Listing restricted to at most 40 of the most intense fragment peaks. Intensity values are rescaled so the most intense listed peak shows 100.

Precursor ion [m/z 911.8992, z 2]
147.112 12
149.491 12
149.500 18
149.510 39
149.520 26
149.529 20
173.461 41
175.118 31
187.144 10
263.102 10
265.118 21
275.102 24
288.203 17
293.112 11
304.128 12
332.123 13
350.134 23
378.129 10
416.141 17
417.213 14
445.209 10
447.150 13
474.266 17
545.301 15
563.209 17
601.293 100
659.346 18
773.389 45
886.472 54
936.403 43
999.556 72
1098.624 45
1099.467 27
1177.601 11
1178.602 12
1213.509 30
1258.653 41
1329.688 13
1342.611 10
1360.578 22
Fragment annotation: 175.118 = y1 | 601.293 = y5 | 936.403 = y8 | 1099.467 = y9 | 1213.509 = y10 | 1360.578 = y11 | 293.112 = b2 | 350.134 = b3 | 275.102 = b2-H2O | 332.123 = b3-H2O | 445.209 = b4-H2O | 265.118 = a2
Proposed peptide: EYGLFNYYGDPEAER
ID confidence: 99%
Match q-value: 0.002
Stretches of unproven order: E1-Y2, Y8-D10, P11-E14
Looks chimeric with: FDDNAC[Carbamidomethyl]VLLNNAGELR (2+), giving 263.102 = b2 | 288.203 = y2 | 378.129 = b3 | 474.266 = y4 | 545.301 = y5 | 563.209 = b5 | 659.346 = y6 | 773.389 = y7 | 886.472 = y8 | 999.556 = y9 | 1098.624 = y10 | 1258.653 = y11 | 1329.688 = y12

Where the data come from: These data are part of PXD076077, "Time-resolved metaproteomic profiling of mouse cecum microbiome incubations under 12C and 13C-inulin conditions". Enzyme used for proteolysis: trypsin. The peptide ions were fragmented by HCD; the mass spectrometer was Orbitrap Fusion.